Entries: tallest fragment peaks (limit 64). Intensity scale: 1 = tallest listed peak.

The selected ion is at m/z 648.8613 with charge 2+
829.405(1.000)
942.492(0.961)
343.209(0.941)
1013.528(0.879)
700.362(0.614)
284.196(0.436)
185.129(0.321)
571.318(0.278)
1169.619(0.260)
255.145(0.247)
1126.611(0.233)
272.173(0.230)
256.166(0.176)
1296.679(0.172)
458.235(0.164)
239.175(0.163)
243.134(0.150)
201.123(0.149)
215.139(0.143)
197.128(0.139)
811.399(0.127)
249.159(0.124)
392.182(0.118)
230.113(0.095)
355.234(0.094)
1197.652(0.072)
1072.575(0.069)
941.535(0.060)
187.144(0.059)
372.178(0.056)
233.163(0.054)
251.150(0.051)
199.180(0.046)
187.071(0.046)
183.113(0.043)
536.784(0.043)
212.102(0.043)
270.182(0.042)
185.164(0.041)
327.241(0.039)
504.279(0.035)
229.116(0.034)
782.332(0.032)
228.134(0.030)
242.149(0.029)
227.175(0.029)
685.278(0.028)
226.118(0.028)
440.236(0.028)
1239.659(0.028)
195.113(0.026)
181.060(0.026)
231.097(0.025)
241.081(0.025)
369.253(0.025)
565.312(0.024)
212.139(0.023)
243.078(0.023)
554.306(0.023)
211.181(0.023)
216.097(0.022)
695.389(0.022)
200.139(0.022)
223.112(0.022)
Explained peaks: y2 +PR = 272.173 | y3 +A = 343.209 | y4 +D = 458.235 | y5 +L = 571.318 | y6 +E = 700.362 | y7 +E = 829.405 | y8 +L = 942.492 | y9 +A = 1013.528 | y10 +L = 1126.611 | y11 +A = 1197.652 | b3 +VAL = 284.196 | b4 +A = 355.234 | y2-NH3 = 255.145 | y7-H2O = 811.399 | a4 = 327.241 | internal-AL = 185.129 | internal-DA = 187.071 | internal-LD-CO = 201.123 | internal-LE-CO = 215.139 | internal-LD = 229.116 | internal-LE = 243.134 | internal-ALA = 256.166 | internal-LEE = 372.178
Best match: VALALEELDAPR
ID confidence: 99%
Chemical formula: C57H97N15O19 | Monoisotopic mass: 1295.7085 Da | Precursor mass error: -0.4 ppm | Backbone bonds with an ion: 10 of 11 | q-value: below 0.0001 | From protein: RAS protein activator like-3 (RASAL3, Q86YV0) | Location: 383-394 | Organism: Homo sapiens | Neutral mass: 1295.708 Da | Order not fixed by the main ion series: P11-R12

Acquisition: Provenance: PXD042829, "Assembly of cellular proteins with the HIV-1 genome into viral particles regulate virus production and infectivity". Origin (species): Homo sapiens. Conditions of this sample: strain: SupT1; material: Flag immunoprecipitate from cell lysate. Protease used: trypsin. The mass spectrometer was Q Exactive. Multiply charged fragments may be listed at their singly charged m/z, since the data were charge-deconvoluted.